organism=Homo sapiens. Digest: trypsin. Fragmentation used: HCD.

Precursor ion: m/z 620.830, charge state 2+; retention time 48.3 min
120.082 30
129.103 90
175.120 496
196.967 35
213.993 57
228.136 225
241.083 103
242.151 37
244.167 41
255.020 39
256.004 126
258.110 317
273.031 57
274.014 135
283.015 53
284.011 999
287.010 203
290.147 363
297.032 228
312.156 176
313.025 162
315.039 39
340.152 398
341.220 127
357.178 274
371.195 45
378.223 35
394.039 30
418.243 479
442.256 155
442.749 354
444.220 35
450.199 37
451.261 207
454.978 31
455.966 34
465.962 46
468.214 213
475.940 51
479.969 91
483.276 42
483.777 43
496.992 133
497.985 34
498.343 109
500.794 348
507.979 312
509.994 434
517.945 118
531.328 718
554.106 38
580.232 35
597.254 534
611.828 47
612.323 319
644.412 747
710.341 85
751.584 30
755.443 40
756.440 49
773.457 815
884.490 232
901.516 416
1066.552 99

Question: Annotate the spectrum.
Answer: y1 +R 175.120, y2 +D 290.147, y3 +K 418.243, y4 +L 531.328, y5 +L 644.412, y6 +E 773.457, y7 +Q 901.516, y7^2 451.261, y8^2 +V 500.794, b2 +[Gln->pyro-Glu]-QE 241.083, b3 +V 340.152, b4 +Q 468.214, b5 +E 597.254, b6 +L 710.341, b9 +LKD 1066.552, y6-H2O 755.443, y6-H2O^2 378.223, y7-NH3 884.490, y7-H2O^2 442.256, y7-NH3^2 442.749, b4-H2O 450.199, b5-NH3 580.232, a3 312.156, p-H2O^2 611.828, p-NH3^2 612.323, internal VQ 228.136, internal QE 258.110, internal EVQ 357.178, internal QEL 371.195

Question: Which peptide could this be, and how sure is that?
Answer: [Gln->pyro-Glu]-QEVQELLKDR
Match probability: 90%

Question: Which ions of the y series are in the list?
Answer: y1, y2, y3, y4, y5, y6, y7 and y8.

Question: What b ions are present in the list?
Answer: b2, b3, b4, b5, b6 and b9.

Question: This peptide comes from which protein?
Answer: Cytochrome P450 4F2 (CYP4F2, P78329), residues 356 to 365; it is shared, with other genes numbering 4.

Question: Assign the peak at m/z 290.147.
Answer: m/z 290.147: y2, the last 2 residues (DR), charge 1+.